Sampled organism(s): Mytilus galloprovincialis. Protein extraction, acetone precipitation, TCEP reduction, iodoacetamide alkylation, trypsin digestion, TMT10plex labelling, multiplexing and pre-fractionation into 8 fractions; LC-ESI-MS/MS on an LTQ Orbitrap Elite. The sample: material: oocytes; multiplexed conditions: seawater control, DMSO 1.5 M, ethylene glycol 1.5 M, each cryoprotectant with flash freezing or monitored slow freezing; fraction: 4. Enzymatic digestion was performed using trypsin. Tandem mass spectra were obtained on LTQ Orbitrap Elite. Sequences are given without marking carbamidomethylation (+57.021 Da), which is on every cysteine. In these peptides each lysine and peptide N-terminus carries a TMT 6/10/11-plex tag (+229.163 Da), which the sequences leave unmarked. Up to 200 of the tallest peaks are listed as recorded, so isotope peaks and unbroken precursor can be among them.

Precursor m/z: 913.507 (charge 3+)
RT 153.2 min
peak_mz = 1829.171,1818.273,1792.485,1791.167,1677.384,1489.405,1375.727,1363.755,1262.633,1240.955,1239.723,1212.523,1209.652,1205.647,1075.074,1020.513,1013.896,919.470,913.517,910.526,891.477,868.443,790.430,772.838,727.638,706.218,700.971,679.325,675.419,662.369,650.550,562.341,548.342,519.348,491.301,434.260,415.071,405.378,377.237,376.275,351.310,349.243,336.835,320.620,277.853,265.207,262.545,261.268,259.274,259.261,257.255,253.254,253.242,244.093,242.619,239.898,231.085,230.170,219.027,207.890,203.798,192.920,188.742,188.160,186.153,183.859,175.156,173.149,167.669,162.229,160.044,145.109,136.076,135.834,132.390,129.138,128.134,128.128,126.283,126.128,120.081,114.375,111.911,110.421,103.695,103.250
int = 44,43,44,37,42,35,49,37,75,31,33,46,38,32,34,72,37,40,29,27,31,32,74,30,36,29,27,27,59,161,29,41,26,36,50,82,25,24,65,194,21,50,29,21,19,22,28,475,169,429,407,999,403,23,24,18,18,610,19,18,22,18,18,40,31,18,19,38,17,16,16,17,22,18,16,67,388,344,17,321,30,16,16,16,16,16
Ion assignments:
Imm-F 120.081
tag reporter 126.128
tag reporter 128.128
tag reporter 128.134
tag reporter 129.138
whole tag 230.170
a1 349.243
y1 376.275
b1 377.237
b2 434.260
y2 491.301
a3 519.348
y3 562.341
b4 662.369
y4 675.419
b5 790.430
a6 891.477
y12++ 910.526
b6 919.470
b7 1020.513
b9 1262.633
b10 1375.727
Potential peptides: {"FGLDQETIEISEKDLADK": "99%"}
PTMs: only the fixed ones
Theoretical neutral mass: 2737.4994 Da
Order not fixed by the main ion series: L3-D4, I8-E9, S11-D14